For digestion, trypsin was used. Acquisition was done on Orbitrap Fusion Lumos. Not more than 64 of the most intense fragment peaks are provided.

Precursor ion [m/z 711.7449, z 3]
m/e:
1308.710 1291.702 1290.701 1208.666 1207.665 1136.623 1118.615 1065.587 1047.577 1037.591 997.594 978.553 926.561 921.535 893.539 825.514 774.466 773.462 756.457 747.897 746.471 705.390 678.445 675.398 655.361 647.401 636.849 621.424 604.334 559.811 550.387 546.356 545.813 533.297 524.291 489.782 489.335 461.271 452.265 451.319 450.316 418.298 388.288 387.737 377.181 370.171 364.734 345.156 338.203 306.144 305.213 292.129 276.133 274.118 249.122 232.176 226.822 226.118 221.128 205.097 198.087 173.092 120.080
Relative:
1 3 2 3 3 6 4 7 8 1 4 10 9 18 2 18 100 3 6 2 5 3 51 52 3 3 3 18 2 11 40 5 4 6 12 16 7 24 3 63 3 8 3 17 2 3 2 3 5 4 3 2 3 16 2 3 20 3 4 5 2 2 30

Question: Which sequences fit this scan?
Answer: (+304.21)-LAGEVFGSAATFGAVK(+304.21) (prob. 0.99)

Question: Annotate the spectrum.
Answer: 120.080 Imm-F; 173.092 internal-AT; 205.097 internal-FG; 221.128 internal-TF-CO; 249.122 internal-TF; 274.118 internal-FGS-H2O; 276.133 internal-FGA; 292.129 internal-FGS; 305.213 intact tag; 306.144 internal-TFG; 377.181 internal-ATFG; 418.298 b1; 451.319 y1; 489.335 b2; 546.356 b3; 550.387 y2; 621.424 y3; 647.401 a4; 675.398 b4; 678.445 y4; 746.471 a5; 756.457 b5-H2O; 774.466 b5; 825.514 y5; 893.539 a6; 921.535 b6; 926.561 y6; 978.553 b7; 997.594 y7; 1037.591 a8; 1047.577 b8-H2O; 1065.587 b8; 1118.615 b9-H2O; 1136.623 b9; 1207.665 b10; 1208.666 b10 M+1; 1290.701 b11-H2O; 1291.702 b11-H2O M+1; 1308.710 b11

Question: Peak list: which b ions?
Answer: b1, b2, b3, b4, b5, b6, b7, b8, b9, b10 and b11.

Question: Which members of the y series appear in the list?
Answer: y1, y2, y3, y4, y5, y6 and y7.